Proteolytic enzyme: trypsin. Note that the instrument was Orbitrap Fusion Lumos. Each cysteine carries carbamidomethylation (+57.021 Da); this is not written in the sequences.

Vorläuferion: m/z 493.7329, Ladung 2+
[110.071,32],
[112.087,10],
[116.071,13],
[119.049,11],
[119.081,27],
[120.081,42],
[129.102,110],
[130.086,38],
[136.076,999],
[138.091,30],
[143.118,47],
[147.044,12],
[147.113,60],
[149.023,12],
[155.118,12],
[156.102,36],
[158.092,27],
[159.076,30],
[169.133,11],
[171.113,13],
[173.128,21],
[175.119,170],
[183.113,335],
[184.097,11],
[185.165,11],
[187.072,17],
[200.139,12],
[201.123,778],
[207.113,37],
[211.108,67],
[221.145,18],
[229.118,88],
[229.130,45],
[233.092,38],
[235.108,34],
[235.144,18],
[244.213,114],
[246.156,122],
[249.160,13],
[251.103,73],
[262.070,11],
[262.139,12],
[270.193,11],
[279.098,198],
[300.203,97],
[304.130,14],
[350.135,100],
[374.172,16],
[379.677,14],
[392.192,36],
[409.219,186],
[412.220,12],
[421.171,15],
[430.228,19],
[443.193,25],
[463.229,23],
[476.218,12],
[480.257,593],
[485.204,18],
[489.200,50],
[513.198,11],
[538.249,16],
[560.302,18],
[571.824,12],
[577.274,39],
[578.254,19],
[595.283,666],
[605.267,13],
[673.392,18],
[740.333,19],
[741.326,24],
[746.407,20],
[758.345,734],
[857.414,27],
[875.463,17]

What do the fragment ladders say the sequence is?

A precursor at m/z 493.7329 with charge 2+ means a neutral mass of 985.451 Da.

For the y series, read from the C-terminus and start from water plus a proton (19.018):
y1 175.119: +156.101 = R
y2 246.156: +71.037 = A
y3 409.219: +163.063 = Y
y4 480.257: +71.038 = A
y5 595.283: +115.026 = D
y6 758.345: +163.062 = Y
y7 857.414: +99.069 = V
Final y -> MH+: 129.04 = E

The matched sequence, EVYDAYAR, has a theoretical mass of 985.451 Da.

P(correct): 99%
Marked peaks:
175.119,y1
246.156,y2
409.219,y3
480.257,y4
595.283,y5
758.345,y6
379.677,y6^2+
857.414,y7
229.118,b2
158.092,y1-NH3
229.130,y2-NH3
392.192,y3-NH3
463.229,y4-NH3
577.274,y5-H2O
740.333,y6-H2O
741.326,y6-NH3
211.108,b2-H2O
374.172,b3-H2O
489.200,b4-H2O
201.123,a2
159.076,DA-CO internal
187.072,DA internal
207.113,AY-CO internal
235.108,AY internal
251.103,YD-CO internal
279.098,YD internal
350.135,YDA internal
421.171,DAYA internal
513.198,YDAY internal
112.087,immonium R-NH3
136.076,immonium Y